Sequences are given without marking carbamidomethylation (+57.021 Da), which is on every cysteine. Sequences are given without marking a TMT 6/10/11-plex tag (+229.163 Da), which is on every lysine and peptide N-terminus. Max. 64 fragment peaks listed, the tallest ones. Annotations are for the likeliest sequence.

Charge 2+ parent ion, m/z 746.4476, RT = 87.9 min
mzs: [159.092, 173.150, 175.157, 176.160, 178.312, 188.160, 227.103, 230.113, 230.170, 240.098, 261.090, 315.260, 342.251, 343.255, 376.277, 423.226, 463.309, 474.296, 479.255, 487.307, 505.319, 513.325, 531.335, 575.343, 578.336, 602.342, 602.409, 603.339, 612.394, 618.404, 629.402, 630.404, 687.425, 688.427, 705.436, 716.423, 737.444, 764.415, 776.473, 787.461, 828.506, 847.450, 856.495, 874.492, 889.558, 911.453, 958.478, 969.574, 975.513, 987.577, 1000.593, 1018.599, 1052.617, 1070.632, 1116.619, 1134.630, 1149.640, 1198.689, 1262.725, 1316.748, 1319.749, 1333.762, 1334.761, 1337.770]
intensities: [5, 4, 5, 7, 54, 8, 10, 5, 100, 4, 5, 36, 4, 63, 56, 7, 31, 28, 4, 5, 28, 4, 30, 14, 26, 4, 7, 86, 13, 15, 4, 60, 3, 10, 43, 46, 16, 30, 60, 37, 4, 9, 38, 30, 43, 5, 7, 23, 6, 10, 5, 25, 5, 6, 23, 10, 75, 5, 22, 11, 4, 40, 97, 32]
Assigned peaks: y1 +K = 376.277 | y2 +E = 505.319 | y3 +L = 618.404 | y4 +S = 705.436 | y5 +A = 776.473 | y6 +I = 889.558 | y7 +E = 1018.599 | y8 +M = 1149.640 | b1 +I = 343.255 | b2 +M = 474.296 | b3 +E = 603.339 | b4 +I = 716.423 | b5 +A = 787.461 | b6 +S = 874.492 | b7 +L = 987.577 | b8 +E = 1116.619 | y2-H2O = 487.307 | y4-H2O = 687.425 | y7-H2O = 1000.593 | b7-H2O = 969.574 | a1 = 315.260 | a3 = 575.343 | a4 = 688.427 | parent-H2O^2 = 737.444 | int. ME = 261.090 | intact tag = 230.170
Match: IMEIASLEK (secure, 99%)
PTMs: only the fixed ones
Formula: C61[13C]8H120N12[15N]2O19S
Intensity explained: 59%
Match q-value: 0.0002
Precursor neutral mass: 1490.881 Da
Residues whose order the peaks leave open: none
Probably co-isolated: SLTVPELTQQM[+15.9949]WDSK, 3+, precursor 746.40. Ions: y2 = 463.309 | b3 = 531.335 | y3 = 578.336 | b4 = 630.404 | y4 = 764.415 | b6 = 856.495 | y5 = 911.453 | b8 = 1070.632 | b9 = 1198.689

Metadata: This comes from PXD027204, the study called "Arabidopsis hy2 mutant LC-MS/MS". Species: Arabidopsis thaliana. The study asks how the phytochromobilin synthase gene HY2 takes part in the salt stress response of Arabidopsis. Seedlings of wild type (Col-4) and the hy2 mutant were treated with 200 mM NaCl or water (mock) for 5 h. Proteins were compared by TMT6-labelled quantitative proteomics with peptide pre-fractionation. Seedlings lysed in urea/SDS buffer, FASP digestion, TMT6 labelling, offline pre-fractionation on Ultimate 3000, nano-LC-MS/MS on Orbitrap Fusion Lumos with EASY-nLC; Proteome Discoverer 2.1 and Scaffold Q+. Sample conditions: strain: Col-4; material: seedlings; genotype: wild type; medium: half-strength Murashige and Skoog, 1% sucrose, agar; fraction: 5. The peptides come from proteins digested with trypsin. Precursors were fragmented using HCD; instrument: Orbitrap Fusion Lumos.